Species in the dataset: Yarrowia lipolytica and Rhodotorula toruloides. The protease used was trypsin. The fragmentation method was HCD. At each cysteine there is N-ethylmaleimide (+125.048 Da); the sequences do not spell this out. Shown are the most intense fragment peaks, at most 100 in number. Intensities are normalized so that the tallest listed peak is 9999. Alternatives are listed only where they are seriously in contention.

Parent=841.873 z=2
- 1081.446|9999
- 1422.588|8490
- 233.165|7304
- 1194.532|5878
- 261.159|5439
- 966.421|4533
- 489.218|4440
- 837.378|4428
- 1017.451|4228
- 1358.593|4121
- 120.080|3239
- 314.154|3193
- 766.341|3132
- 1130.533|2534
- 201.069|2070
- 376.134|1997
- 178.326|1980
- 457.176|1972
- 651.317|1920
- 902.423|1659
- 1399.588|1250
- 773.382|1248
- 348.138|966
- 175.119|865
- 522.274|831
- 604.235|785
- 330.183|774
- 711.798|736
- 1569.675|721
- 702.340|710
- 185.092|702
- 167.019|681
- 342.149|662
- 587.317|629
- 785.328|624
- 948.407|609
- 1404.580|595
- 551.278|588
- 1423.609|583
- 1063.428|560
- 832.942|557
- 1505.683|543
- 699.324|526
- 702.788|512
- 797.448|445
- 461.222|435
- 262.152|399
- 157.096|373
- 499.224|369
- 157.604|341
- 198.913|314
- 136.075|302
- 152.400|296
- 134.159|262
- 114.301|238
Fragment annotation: y1 = 175.12 | y2 = 262.15 | y4 = 522.27 | y5 = 651.32 | y6 = 766.34 | y7 = 837.38 | y8 = 966.42 | y9 = 1081.45 | y10 = 1194.53 | y11 = 1422.59 | y11++ = 711.80 | y12++ = 785.33 | b2 = 261.16 | b3 = 489.22 | y5-CH4SO = 587.32 | y6-CH4SO = 702.34 | y7-CH4SO = 773.38 | y8-CH4SO = 902.42 | y8-H2O = 948.41 | y9-CH4SO = 1017.45 | y9-H2O = 1063.43 | y10-CH4SO = 1130.53 | y11-CH4SO = 1358.59 | y11-H2O = 1404.58 | y11-H2O++ = 702.79 | b5-H2O = 699.32 | a2 = 233.17 | a3 = 461.22 | CL-CO internal = 314.15 | CL internal = 342.15 | FC-CO internal = 348.14 | FC internal = 376.13 | CLD internal = 457.18 | imm. F = 120.08
Putative IDs:
* IFCLDEADEM[+15.9949]LSR (confident, 99%)
Mods: oxidation on M10 | Formula: C71H111N17O26S2 | Monoisotopic mass: 1681.7328 Da | Neutral mass: 1681.731 Da